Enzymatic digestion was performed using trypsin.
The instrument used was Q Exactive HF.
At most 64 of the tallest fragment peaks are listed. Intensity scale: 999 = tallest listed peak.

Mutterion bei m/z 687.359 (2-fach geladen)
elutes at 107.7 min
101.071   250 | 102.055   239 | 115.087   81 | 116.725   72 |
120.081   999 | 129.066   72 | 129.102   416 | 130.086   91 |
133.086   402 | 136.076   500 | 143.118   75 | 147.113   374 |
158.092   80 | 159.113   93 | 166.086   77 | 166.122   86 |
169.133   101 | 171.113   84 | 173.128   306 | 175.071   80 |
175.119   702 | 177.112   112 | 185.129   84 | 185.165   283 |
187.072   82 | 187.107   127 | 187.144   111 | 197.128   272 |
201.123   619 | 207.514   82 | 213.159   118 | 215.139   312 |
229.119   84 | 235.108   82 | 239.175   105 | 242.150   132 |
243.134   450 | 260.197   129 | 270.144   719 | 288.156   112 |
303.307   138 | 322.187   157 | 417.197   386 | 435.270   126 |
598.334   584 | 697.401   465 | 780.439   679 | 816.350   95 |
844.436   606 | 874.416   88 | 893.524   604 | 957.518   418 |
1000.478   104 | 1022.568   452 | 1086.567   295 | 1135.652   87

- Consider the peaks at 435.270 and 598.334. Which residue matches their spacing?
  Delta = 163.064; match: tyrosine (Y) (residue mass 163.063).

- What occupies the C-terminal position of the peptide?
  R (arginine).

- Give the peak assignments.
  102.06: E immonium, 120.08: F immonium, 136.08: Y immonium, 158.09: y1-17, 173.13: SL-28 internal, 175.07: b2, 175.12: y1, 201.12: SL internal, 215.14: LE-28 internal, 243.13: LE internal, 270.14: b3-18, 288.16: b3, 322.19: y2, 417.20: b4, 435.27: y3, 598.33: y4, 697.40: y5, 780.44: y6-64, 844.44: y6, 893.52: y7-64, 957.52: y7, 1022.57: y8-64, 1086.57: y8, 1135.65: y9-64

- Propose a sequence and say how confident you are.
  SSLEIM(ox)VYLFR - 99%

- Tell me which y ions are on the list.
  y1, y2, y3, y4, y5, y6, y7 and y8.

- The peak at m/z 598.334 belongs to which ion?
  m/z 598.334, ion y4, the last 4 residues (YLFR), charge 1+.